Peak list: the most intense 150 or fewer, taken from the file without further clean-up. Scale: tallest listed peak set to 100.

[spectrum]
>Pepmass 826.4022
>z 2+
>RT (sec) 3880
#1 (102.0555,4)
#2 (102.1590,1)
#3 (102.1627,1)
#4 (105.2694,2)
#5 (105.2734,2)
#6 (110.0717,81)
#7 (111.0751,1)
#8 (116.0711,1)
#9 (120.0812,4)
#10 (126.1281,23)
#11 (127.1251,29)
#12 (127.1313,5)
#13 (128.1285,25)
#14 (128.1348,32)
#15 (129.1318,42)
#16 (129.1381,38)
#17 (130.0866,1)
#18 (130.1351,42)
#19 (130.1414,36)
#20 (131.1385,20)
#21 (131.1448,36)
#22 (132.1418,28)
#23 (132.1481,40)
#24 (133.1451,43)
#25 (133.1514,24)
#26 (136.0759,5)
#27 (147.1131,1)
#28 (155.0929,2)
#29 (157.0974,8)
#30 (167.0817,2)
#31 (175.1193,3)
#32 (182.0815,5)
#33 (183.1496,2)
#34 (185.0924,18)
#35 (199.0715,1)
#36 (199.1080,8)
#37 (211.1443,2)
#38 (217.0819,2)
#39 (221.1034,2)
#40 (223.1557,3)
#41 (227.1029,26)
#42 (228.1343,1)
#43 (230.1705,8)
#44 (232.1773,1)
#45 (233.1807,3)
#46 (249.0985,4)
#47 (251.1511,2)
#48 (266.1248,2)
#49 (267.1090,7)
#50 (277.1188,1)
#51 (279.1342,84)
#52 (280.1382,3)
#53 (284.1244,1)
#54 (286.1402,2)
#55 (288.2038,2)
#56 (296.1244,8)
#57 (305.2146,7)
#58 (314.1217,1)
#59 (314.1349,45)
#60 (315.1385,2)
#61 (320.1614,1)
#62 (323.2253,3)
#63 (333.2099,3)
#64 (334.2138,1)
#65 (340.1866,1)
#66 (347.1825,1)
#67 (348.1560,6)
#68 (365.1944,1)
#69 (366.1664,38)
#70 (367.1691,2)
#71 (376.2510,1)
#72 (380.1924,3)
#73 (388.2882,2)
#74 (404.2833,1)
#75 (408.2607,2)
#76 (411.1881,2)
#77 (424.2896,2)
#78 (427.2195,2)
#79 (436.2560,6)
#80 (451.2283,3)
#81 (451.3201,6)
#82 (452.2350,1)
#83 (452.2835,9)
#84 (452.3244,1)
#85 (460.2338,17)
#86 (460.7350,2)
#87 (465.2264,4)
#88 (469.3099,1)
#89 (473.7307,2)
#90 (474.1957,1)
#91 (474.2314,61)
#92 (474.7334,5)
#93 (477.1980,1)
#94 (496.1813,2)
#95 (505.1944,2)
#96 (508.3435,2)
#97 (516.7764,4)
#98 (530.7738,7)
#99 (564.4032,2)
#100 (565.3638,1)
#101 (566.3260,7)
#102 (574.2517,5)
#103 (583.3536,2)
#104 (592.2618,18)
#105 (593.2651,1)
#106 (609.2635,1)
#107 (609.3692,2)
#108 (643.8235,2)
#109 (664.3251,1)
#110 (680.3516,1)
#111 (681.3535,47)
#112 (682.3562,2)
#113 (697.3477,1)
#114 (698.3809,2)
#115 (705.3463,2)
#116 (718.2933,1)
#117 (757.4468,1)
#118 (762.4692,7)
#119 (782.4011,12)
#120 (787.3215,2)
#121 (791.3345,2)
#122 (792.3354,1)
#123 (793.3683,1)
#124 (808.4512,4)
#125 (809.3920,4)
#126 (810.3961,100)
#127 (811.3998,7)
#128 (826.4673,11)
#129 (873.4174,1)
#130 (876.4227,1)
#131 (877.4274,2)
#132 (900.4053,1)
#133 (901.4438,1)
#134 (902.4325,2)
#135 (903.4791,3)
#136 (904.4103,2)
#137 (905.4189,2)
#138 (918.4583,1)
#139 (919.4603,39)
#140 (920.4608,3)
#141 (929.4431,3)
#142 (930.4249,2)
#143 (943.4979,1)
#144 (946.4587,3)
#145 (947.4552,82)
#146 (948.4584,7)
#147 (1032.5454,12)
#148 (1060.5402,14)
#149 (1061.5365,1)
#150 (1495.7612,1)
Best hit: (+304.21)-FNDEHIPESPY
Match probability: 0.99
Next best: none
Mods: a TMTpro tag on the N-terminus
Chemical formula: C69[13C]7H107N15[15N]2O24
Mass error: +2.9 ppm
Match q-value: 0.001
Source protein: Filamin-B (FLNB, O75369)
Species: Homo sapiens
Observed mass: 1650.790 Da
Cleavage: one end was not made by the enzyme
Ion assignments:
102.0555  imm E
110.0717  imm H
111.0751  imm H isotope
120.0812  imm F
126.1281  tag reporter
127.1251  tag reporter
127.1313  tag reporter
128.1285  tag reporter
128.1348  tag reporter
129.1318  tag reporter
129.1381  tag reporter
130.1351  tag reporter
130.1414  tag reporter
131.1385  tag reporter
131.1448  tag reporter
132.1418  tag reporter
132.1481  tag reporter
133.1451  tag reporter
133.1514  tag reporter
136.0759  imm Y
157.0974  int(SP-CO)
167.0817  int(SP-H2O)
182.0815  y(1)
183.1496  int(IP-CO)
185.0924  int(SP)
199.0715  int(ES-H2O)
199.1080  int(PE-CO)
211.1443  int(IP)
217.0819  int(ES)
223.1557  int(HI-CO)
227.1029  int(PE)
249.0985  int(EH-H2O)
251.1511  int(HI)
267.1090  int(EH)
279.1342  y(2)
280.1382  y(2) isotope
296.1244  int(PES-H2O)
305.2146  tag ion
314.1349  int(PES)
315.1385  int(PES) isotope
340.1866  int(IPE)
348.1560  y(3)-H2O
366.1664  y(3)
367.1691  y(3) isotope
380.1924  int(EHI)
411.1881  int(PESP)
424.2896  a(1)
427.2195  int(IPES)
452.2835  b(1)
465.2264  b(5)-H2O 2+
474.2314  b(5) 2+
474.7334  b(5) 2+ isotope
477.1980  y(4)-H2O
496.1813  int(NDEH)
530.7738  b(6) 2+
566.3260  b(2)
574.2517  y(5)-H2O
592.2618  y(5)
593.2651  y(5) isotope
643.8235  b(8) 2+
664.3251  b(3)-NH3
681.3535  b(3)
682.3562  b(3) isotope
705.3463  y(6)
782.4011  a(4)
793.3683  b(4)-NH3
810.3961  b(4)
811.3998  b(4) isotope
919.4603  a(5)
920.4608  a(5) isotope
929.4431  b(5)-H2O
930.4249  b(5)-NH3
947.4552  b(5)
948.4584  b(5) isotope
1032.5454  a(6)
1060.5402  b(6)
1061.5365  b(6) isotope

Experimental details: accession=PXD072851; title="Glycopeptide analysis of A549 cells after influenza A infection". Experimental condition: organism: Homo sapiens; influenza A virus; strain: A549; material: cells; fraction: F13. The digesting enzyme was trypsin. Frag. method: HCD.